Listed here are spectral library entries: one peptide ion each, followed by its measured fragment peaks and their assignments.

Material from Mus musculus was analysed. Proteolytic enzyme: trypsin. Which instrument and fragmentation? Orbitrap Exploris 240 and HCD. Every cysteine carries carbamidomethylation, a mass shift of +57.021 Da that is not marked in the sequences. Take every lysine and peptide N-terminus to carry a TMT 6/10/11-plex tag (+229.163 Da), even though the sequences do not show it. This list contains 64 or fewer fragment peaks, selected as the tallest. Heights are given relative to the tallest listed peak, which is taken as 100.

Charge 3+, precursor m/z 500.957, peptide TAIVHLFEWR
- 110.071	100 "immonium H"
- 112.087	1 "immonium R-NH3"
- 116.070	1
- 120.081	2 "immonium F"
- 158.092	4 "y1-NH3"
- 159.091	6 "immonium W"
- 166.061	2
- 175.119	10 "y1"
- 220.108	1
- 223.155	5 "internal HL-CO"
- 229.108	1
- 230.176	1
- 233.164	2 "internal LF-CO"
- 237.134	1 "internal VH"
- 251.150	4 "internal HL"
- 261.159	3 "internal LF"
- 277.118	2 "internal FE"
- 299.150	1
- 327.145	3
- 331.224	4
- 344.171	7 "y2-NH3"
- 354.244	2
- 361.198	24 "y2"
- 374.266	2
- 376.239	9 "b5++"
- 380.208	1
- 384.250	1
- 390.202	2 "internal LFE"
- 401.257	1
- 402.260	30
- 432.781	2 "b6++"
- 444.229	5 "y6++"
- 487.349	8
- 490.240	5 "y3"
- 514.341	2
- 515.344	55 "b3"
- 527.259	1 "internal HLFE"
- 571.365	1
- 586.417	5
- 613.409	2
- 614.412	51 "b4"
- 620.283	2 "y4-NH3"
- 637.308	30 "y4"
- 750.392	32 "y5"
- 751.470	2 "b5"
- 887.451	12 "y6"
- 986.519	2 "y7"
Match confidence: 99%

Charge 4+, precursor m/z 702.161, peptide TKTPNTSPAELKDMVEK
- 110.071	9
- 120.081	6
- 147.076	6
- 169.097	9 "internal PA"
- 176.159	6
- 230.170	66 "cleaved tag"
- 315.166	12
- 330.744	6
- 344.741	8 "b2++"
- 373.252	8
- 376.275	29 "y1"
- 381.268	19
- 395.265	32 "b3++"
- 486.816	8
- 500.813	27 "b5++"
- 505.318	25 "y2"
- 529.321	6
- 537.339	18
- 551.337	26 "b6++"
- 572.838	6
- 573.363	7
- 580.855	16
- 585.847	11 "b7-H2O++"
- 594.853	46 "b7++"
- 604.391	14 "y3"
- 653.064	7
- 660.901	22 "y7++"
- 674.410	11
- 678.897	11 "b9++"
- 690.904	6
- 691.072	23 "b13+++"
- 691.152	20
- 691.405	50 "b13+++ isotope"
- 691.656	23
- 697.658	13 "parent-H2O++++"
- 697.906	30 "parent-NH3++++"
- 698.156	28 "parent-NH3++++ isotope"
- 725.422	10 "y8++"
- 734.751	6 "b14+++"
- 735.426	39 "y4"
- 743.418	22 "b10++"
- 760.943	8 "y9++"
- 767.774	6 "b15+++"
- 789.522	9 "b3"
- 799.961	6 "b11++"
- 809.467	61 "y10++"
- 811.122	9
- 845.420	12
- 850.453	27 "y5"
- 852.983	21 "y11++"
- 859.491	12
- 868.829	10
- 877.497	10
- 883.171	39
- 883.503	100 "internal PAELKD"
- 903.507	14 "y12++"
- 957.539	9
- 976.460	13
- 1009.054	21 "y14++"
- 1188.698	9 "b7"
- 1245.192	7
- 1245.688	14
- 1460.804	7
- 1462.811	6
Match confidence: 99%